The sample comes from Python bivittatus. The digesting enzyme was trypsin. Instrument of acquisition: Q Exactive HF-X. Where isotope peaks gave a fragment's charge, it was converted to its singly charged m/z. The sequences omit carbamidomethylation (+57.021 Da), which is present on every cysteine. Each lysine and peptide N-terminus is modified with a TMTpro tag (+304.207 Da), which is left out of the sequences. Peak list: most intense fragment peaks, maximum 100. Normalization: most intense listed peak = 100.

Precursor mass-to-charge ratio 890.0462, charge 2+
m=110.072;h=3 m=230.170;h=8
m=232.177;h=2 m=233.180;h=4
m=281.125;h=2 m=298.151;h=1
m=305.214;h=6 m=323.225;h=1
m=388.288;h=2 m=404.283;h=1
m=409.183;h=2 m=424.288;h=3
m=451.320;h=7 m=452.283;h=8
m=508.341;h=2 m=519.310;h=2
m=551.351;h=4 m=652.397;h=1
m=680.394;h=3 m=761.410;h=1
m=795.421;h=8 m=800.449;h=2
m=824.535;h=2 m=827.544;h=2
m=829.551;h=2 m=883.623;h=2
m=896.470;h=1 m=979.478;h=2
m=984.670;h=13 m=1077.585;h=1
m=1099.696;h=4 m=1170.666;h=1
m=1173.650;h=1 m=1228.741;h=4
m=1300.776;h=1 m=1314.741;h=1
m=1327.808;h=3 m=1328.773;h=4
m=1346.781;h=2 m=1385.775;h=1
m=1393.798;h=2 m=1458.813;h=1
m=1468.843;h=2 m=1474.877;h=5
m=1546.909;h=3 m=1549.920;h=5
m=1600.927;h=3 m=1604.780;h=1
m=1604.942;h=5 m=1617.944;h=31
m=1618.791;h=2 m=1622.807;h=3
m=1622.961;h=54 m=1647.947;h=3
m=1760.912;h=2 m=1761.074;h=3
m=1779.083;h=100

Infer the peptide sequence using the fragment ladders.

The precursor m/z of 890.0462 at charge 2+ translates to a neutral mass of 1778.078 Da.

y ions in order from the C-terminus, measured from water plus a proton (19.018):
y1 451.320: +432.302 = K(+304.21)
y2 883.623: +432.303 = K(+304.21)
y3 984.670: +101.047 = T
y4 1099.696: +115.026 = D
y5 1228.741: +129.045 = E
y6 1327.808: +99.067 = V
Remaining mass between the last y ion and MH+: 451.28 = F with the terminal +304.21

The b ions, taken from the N-terminus, build up from a proton (1.007):
b1 452.283: +451.276 = F with the terminal +304.21
b2 551.351: +99.068 = V
b3 680.394: +129.043 = E
b4 795.421: +115.027 = D
b5 896.470: +101.049 = T
b6 1328.773: +432.303 = K(+304.21)
What is left from the last b ion to MH+ less water: 432.30 = K(+304.21)

Match = FVEDTKK, mass (calc.) = 1778.076 Da.

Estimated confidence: 99%
Peak assignments: 451.32 is y1 +K, 883.62 is y2 +K, 984.67 is y3 +T, 1099.70 is y4 +D, 1228.74 is y5 +E, 1327.81 is y6 +V, 452.28 is b1 +F, 551.35 is b2 +V, 680.39 is b3 +E, 795.42 is b4 +D, 896.47 is b5 +T, 1328.77 is b6 +K, 424.29 is a1, 652.40 is a3, 1300.78 is a6, 1779.08 is p, 305.21 is whole tag